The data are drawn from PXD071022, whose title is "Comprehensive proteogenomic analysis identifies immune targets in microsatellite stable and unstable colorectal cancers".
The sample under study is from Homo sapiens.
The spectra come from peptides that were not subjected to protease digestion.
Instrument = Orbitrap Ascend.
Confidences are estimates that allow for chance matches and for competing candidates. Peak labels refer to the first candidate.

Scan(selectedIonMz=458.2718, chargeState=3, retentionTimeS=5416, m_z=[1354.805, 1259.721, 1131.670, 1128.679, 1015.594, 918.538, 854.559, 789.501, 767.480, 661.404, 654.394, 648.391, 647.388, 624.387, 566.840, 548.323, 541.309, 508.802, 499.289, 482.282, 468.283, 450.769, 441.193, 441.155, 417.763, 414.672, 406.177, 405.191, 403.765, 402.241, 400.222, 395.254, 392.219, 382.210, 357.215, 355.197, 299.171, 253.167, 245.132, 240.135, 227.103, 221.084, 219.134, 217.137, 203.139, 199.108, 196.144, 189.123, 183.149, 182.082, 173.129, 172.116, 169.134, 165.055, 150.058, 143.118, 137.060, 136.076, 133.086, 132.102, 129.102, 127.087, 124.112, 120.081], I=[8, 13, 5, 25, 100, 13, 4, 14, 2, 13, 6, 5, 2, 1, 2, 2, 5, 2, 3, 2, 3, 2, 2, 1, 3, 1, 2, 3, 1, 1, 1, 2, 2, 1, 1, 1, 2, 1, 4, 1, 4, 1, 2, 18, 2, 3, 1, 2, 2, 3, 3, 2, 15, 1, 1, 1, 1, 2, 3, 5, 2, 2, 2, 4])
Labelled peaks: 182.082 is y1 +Y | 392.219 is y3 +PL | 548.323 is y4 +R | 661.404 is y5 +L | 789.501 is y6 +K | 395.254 is y6++ | 918.538 is y7 +E | 1015.594 is y8 +P | 1128.679 is y9 +L | 1259.721 is y10 +M | 245.132 is b2 +LM | 450.769 is y7-H2O++ | 217.137 is a2 | 199.108 is int PE-CO | 227.103 is int PE | 355.197 is int PEK | 468.283 is int LPEK | 624.387 is int PEKLR | 136.076 is Y immonium
Likeliest peptide: LMLPEKLRPLY [99%]
Modified residues: none | Formula: C65H109N15O15S | Calculated mass: 1371.7948 Da | Precursor error: -0.9 ppm | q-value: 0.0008 | Protein: Mitochondrial pyruvate carrier 2 (MPC2, O95563) | Species: Homo sapiens | Stretches of unproven order: P9-L10